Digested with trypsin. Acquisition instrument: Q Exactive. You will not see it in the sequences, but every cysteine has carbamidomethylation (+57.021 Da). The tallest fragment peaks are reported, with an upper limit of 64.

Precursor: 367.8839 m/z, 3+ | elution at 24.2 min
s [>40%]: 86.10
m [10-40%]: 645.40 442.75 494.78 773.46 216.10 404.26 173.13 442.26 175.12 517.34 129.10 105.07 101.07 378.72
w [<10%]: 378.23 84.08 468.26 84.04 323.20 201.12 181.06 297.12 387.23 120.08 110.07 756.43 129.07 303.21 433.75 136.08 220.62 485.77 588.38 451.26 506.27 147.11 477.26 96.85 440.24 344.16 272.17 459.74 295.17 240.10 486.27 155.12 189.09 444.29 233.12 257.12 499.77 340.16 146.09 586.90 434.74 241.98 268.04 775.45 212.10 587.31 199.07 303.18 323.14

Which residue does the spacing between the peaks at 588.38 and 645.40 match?
Gap of 57.02 observed, consistent with residue mass 57.02 for glycine (G).

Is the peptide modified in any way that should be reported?
No.

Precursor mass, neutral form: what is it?
Mass (neutral) 1100.630 Da, computed as (m/z − 1.00728) × 3.

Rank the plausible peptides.
LSQQGAITKR 0.99

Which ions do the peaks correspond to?
imm. Q-17 = 84.04; imm. K-17 = 84.08; imm. L/I = 86.10; imm. Q = 101.07; int. GA = 129.07; a2 = 173.13; y1 = 175.12; b2 = 201.12; int. SQ = 216.10; int. QQ = 257.12; y2 = 303.21; y6^2 = 323.20; int. SQQ = 344.16; y7-18^2 = 378.23; y7-17^2 = 378.72; y7^2 = 387.23; y3 = 404.26; y8-18^2 = 442.26; y8-17^2 = 442.75; y8^2 = 451.26; y9-18^2 = 485.77; y9-17^2 = 486.27; y9^2 = 494.78; y4 = 517.34; y5 = 588.38; y6 = 645.40; y7-17 = 756.43; y7 = 773.46

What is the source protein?
ATPase 2, plasma membrane-type (AHA2, P19456), residues 304 to 313 (shared; other genes: 29).